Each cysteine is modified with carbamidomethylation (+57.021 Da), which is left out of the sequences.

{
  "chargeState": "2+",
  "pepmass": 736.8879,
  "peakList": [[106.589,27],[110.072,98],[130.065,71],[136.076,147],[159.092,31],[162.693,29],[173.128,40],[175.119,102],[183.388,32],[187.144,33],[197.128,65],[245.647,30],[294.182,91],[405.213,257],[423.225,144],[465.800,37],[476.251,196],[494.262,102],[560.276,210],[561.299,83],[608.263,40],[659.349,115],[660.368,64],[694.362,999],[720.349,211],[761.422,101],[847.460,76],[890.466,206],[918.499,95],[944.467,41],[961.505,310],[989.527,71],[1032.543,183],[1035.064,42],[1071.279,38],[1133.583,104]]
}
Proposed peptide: EPLTAAETVQSK[Carbamyl]R (confidence 0.90)
Chemical formula: C61H105N19O23
Precursor mass error: -1.2 ppm
Intensity explained: 30%
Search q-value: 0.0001
Order taken from the database: E1-L3, V9-K12
Peak annotations: y1 = 175.119, y5 = 660.368, y6 = 761.422, y7 = 890.466, y8 = 961.505, y9 = 1032.543, y10 = 1133.583, y8-NH3 = 944.467, b4-H2O = 423.225, b5-H2O = 494.262

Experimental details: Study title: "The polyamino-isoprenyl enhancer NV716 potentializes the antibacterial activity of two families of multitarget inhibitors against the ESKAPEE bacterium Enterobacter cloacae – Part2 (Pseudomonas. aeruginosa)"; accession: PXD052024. Taxonomy: Pseudomonas aeruginosa BWHPSA046. Sample conditions: strain: PAO1; material: total cell lysate; extract: streptavidin enrichment of desthiobiotin-clicked proteins. Digest: trypsin. MS/MS acquired on Q Exactive Plus. Fragments with a clear isotope pattern were recalculated as singly charged ions.